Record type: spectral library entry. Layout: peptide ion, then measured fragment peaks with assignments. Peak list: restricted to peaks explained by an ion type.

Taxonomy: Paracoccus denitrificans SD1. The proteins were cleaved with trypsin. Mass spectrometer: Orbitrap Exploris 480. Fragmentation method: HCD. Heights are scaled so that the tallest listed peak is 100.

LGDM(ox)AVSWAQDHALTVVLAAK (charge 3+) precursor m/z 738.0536
<pre>
- 157.134 4 [internal AL-CO]
- 159.091 9 [W immonium]
- 171.112 10 [b2]
- 185.129 4 [internal AL]
- 185.165 8 [internal VL-CO]
- 201.123 11 [y2-NH3]
- 213.160 3 [internal VL]
- 218.150 18 [y2]
- 219.080 3 [internal M(ox)A]
- 244.092 3 [internal QD]
- 263.069 14 [internal DM(ox)]
- 274.117 3 [internal SW]
- 286.140 22 [b3]
- 289.186 14 [y3]
- 320.091 13 [internal GDM(ox)]
- 334.106 9 [internal DM(ox)A]
- 391.126 15 [internal GDM(ox)A]
- 402.270 12 [y4]
- 433.175 14 [b4]
- 440.212 4 [b5-CH4SO]
- 476.216 5 [a5]
- 501.342 7 [y5]
- 504.213 5 [b5]
- 511.824 4 [y10++]
- 512.322 4 [y10++ isotope]
- 539.282 4 [b6-CH4SO]
- 569.335 3 [y11++]
- 600.405 3 [y6]
- 603.277 3 [b6]
- 624.854 4 [y12-NH3++]
- 660.362 3 [y13-NH3++]
- 668.883 13 [y13++]
- 669.383 13 [y13++ isotope]
- 701.453 3 [y7]
- 716.722 12 [precursor-CH4SO+++]
- 732.054 3 [precursor-H2O+++]
- 761.919 24 [y14++]
- 796.434 5 [y15-H2O++]
- 805.436 100 [y15++]
- 814.544 5 [y8]
- 846.457 3 [y16-NH3++]
- 854.971 28 [y16++]
- 885.581 11 [y9]
- 890.488 31 [y17++]
- 964.018 3 [y18++]
- 1018.033 5 [y20-CH4SO++]
- 1018.529 8 [y20-CH4SO++ isotope]
- 1022.643 5 [y10]
- 1050.041 7 [y20++]
- 1137.662 10 [y11]
- 1265.710 9 [y12]
- 1336.749 4 [y13]
</pre>
Estimated probability: 0.99

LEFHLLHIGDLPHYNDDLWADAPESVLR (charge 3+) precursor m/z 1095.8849
<pre>
- 227.174 5 [internal LL]
- 235.119 11 [internal PH]
- 243.134 12 [b2]
- 364.233 5 [internal HLL]
- 474.303 14 [y4]
- 499.263 21 [a4]
- 527.261 31 [b4]
- 612.349 19 [a5]
- 640.345 59 [b5]
- 644.851 6 [b11++]
- 693.386 6 [b12++]
- 700.399 42 [y6]
- 753.429 47 [b6]
- 761.910 29 [b13++]
- 771.436 100 [y7]
- 843.442 17 [b14++]
- 862.492 6 [a7]
- 886.458 49 [y8]
- 890.485 35 [b7]
- 900.470 6 [b15++]
- 950.960 19 [y16++]
- 957.498 64 [y9]
- 957.973 18 [b16++]
- 999.472 45 [y17++]
- 1003.572 26 [b8]
- 1006.986 5 [b17-NH3++]
- 1015.170 11 [y26+++]
- 1015.497 57 [b17++]
- 1047.510 11 [y18-NH3++]
- 1056.008 19 [y18++]
- 1056.512 31 [y18++ isotope]
- 1063.517 5 [b18-NH3++]
- 1072.040 25 [b18++]
- 1072.535 42 [b18++ isotope]
- 1089.875 6 [precursor-H2O+++]
- 1090.222 28 [precursor-NH3+++]
- 1142.048 26 [y20++]
- 1143.577 82 [y10]
- 1165.064 11 [b19++]
- 1165.575 23 [b19++ isotope]
- 1175.625 46 [b10]
- 1198.581 24 [y21++]
- 1200.587 15 [b20++]
- 1256.655 31 [y11]
- 1258.111 28 [b21++]
- 1267.115 44 [y22++]
- 1288.701 35 [b11]
- 1293.625 5 [b22++]
- 1323.665 24 [y23++]
- 1324.159 43 [y23++ isotope]
- 1371.681 28 [y12]
- 1380.189 15 [y24++]
- 1486.709 17 [y13]
- 1522.792 10 [b13]
- 1600.755 42 [y14]
- 1763.820 32 [y15]
- 1900.876 5 [y16]
- 1997.942 10 [y17]
</pre>
Estimated probability: 0.99

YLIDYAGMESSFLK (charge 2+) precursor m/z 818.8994
<pre>
- 120.081 5 [F immonium]
- 129.102 2 [y1-H2O]
- 130.086 3 [y1-NH3]
- 136.076 79 [Y immonium]
- 147.113 5 [y1]
- 199.180 5 [internal LI-CO]
- 201.123 3 [internal ID-CO]
- 207.113 2 [internal YA-CO]
- 217.081 3 [internal ES]
- 227.175 3 [internal LI]
- 229.118 9 [internal ID]
- 235.108 4 [internal YA]
- 249.160 100 [a2]
- 251.103 2 [internal DY-CO]
- 260.196 5 [y2]
- 277.154 80 [b2]
- 279.097 4 [internal DY]
- 342.202 7 [internal LID]
- 348.191 2 [internal SFL]
- 350.135 6 [internal DYA]
- 390.240 3 [b3]
- 392.181 8 [internal IDY]
- 407.155 2 [internal DYAG]
- 407.265 6 [y3]
- 463.219 4 [internal IDYA]
- 494.298 7 [y4]
- 505.267 12 [b4]
- 581.328 14 [y5]
- 710.372 10 [y6]
- 841.416 8 [y7]
- 898.433 52 [y8]
- 951.460 1 [y9-H2O]
- 969.471 45 [y9]
- 1132.533 28 [y10]
- 1229.546 2 [y11-H2O]
- 1247.561 56 [y11]
- 1342.638 2 [y12-H2O]
- 1360.645 39 [y12]
- 1473.736 4 [y13]
</pre>
Estimated probability: 0.99